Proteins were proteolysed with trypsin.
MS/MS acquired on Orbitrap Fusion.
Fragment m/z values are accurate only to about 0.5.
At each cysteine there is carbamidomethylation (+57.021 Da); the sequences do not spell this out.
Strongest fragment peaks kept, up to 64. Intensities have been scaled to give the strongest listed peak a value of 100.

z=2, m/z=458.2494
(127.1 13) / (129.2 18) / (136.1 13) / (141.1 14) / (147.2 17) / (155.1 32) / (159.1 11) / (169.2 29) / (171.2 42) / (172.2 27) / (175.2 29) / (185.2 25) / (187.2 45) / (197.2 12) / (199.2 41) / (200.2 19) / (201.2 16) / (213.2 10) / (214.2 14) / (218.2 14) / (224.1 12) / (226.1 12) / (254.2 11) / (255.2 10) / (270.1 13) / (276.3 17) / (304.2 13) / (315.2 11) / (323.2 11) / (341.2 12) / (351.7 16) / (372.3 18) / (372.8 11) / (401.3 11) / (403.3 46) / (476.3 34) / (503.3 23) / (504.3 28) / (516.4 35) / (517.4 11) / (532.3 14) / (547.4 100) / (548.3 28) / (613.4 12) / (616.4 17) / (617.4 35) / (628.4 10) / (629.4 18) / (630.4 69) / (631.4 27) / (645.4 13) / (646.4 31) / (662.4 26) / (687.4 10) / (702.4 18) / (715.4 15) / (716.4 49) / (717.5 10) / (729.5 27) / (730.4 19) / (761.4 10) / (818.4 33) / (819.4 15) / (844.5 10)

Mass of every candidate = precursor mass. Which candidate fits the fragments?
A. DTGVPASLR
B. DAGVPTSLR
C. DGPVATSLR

Candidate C. The b and y ions that match come to 4 for A, 5 for B and 8 for C.

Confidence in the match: 90%
Other contenders: ADVNIVER, 5%
Peak annotations for the leading candidate:
155.1  b2-H2O+
175.2  y1+
270.1  b3+
372.3  y7++
476.3  y4+
547.4  y5+
548.3  y5+ isotope
628.4  b7+
629.4  y6-NH3+
646.4  y6+